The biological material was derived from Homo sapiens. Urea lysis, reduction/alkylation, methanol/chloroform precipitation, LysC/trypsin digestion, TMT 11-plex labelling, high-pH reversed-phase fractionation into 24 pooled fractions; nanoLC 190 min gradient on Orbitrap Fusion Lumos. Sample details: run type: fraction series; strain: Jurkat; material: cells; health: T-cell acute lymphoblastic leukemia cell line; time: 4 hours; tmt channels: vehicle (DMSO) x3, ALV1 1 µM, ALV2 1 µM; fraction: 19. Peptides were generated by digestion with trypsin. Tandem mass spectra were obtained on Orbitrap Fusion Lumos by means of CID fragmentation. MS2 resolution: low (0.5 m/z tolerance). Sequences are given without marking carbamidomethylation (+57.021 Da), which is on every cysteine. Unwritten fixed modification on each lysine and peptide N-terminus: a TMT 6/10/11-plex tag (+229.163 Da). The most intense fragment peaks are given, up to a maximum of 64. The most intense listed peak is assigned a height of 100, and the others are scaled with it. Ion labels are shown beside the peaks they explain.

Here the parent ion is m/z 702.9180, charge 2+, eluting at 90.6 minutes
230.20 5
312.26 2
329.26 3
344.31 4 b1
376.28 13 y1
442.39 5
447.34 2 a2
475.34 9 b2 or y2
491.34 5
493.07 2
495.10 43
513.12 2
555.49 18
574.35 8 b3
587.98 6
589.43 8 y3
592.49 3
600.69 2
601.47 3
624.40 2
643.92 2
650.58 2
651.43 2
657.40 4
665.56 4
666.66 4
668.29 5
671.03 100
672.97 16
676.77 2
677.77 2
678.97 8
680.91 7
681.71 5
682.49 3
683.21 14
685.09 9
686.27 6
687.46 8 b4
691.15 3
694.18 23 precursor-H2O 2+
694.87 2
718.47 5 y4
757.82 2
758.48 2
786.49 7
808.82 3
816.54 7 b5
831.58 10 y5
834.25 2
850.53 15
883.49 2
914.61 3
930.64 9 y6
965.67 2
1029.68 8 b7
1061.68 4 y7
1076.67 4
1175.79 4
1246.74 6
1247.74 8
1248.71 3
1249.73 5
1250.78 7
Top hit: NMVLENVK
Posterior probability: 0.99
Modifications: only the fixed ones
Molecular formula: C56[13C]8H111N13[15N]2O17S
Theoretical neutral mass: 1403.8212 Da
Matched intensity: 24%
Bonds covered: 6 of 7
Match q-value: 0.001
Species: Homo sapiens
Peptide ends: one end was not made by the enzyme